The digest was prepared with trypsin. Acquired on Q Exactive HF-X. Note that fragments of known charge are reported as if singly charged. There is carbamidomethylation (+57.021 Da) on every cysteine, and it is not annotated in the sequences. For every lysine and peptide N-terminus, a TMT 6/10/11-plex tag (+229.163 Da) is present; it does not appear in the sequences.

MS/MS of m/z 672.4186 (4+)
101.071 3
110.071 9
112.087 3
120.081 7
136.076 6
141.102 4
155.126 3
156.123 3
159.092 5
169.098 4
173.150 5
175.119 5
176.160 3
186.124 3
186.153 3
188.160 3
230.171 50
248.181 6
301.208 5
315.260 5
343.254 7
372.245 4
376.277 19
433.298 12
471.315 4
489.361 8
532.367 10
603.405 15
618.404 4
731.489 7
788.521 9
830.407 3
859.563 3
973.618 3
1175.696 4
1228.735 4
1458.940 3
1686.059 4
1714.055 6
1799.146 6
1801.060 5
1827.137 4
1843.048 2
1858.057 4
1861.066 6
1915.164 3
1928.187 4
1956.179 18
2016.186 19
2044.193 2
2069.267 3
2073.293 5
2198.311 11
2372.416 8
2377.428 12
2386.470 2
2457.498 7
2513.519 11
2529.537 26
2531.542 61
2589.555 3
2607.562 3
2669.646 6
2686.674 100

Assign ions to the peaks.
mz,ion
376.277,y1 +K
489.361,y2 +I
618.404,y3 +E
731.489,y4 +L
973.618,y6 +LE
1458.940,y8 +KQ
2073.293,y11 +KQE
2386.470,y14 +ALE
301.208,b1 +A
372.245,b2 +A
1228.735,b7
1714.055,b9 +KQ
1827.137,b10 +L
1956.179,b11 +E
2069.267,b12 +L
2198.311,b13 +E
1686.059,a9
1799.146,a10
1928.187,a11
2686.674,parent
101.071,Q immonium
230.171,tag ion

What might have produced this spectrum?
AALEKQEKQLELEIK
Probability correct: 99%

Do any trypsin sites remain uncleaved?
The peptide has 2, after K5 and K8.

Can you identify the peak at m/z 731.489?
The ion y4 gives the peak at m/z 731.489; it corresponds to the last 4 residues (LEIK), charge 1+.

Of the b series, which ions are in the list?
b1, b2, b7, b9, b10, b11, b12 and b13.

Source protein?
Charged multivesicular body protein 2b (CHMP2B, Q9UQN3), residues 33 to 47.